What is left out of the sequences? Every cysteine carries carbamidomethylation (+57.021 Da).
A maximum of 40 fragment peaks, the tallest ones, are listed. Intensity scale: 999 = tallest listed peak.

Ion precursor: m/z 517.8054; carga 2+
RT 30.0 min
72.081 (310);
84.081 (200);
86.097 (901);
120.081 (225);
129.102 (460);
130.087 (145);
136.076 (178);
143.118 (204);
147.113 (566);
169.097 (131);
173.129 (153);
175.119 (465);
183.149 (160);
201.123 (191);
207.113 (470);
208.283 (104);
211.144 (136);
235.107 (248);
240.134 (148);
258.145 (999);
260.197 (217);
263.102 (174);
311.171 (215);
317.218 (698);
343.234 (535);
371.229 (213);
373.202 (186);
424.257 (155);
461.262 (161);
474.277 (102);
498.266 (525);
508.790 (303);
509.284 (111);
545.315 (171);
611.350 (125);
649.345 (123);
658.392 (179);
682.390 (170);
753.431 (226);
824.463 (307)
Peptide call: LPAAAIPPER
Assignment confidence: 99%
Elemental formula: C47H79N13O13 | Monoisotopic mass: 1033.5920 Da | Error: +4.1 ppm | Intensity explained: 36% | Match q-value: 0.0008
Explained peaks: 86.10 (imm. L/I), 175.12 (y1), 183.15 (a2), 211.14 (b2), 240.13 (int PAA), 311.17 (int PAAA), 424.26 (b5), 461.26 (y9 2+), 498.27 (y4), 508.79 (precursor-H2O 2+), 509.28 (precursor-NH3 2+), 611.35 (y5), 682.39 (y6), 753.43 (y7), 824.46 (y8)

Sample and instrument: The sample analysed here came from Burkholderia sp. H5.7(2011). Cell pellets lysed in SDS buffer with freeze-thaw and bead beating; SDS-PAGE lanes cut into four sections, in-gel trypsin digestion; nanoLC C18 60 min gradient, Q Exactive HF data-dependent MS/MS; three technical replicates. The sample: strain: SRS-46; genome: SAMN08567954; material: cells; treatment: uranyl nitrate; dose: 1000 µM uranium; time: 1 day; medium: 4 M medium with 0.04% yeast extract. Proteolysis was carried out with trypsin.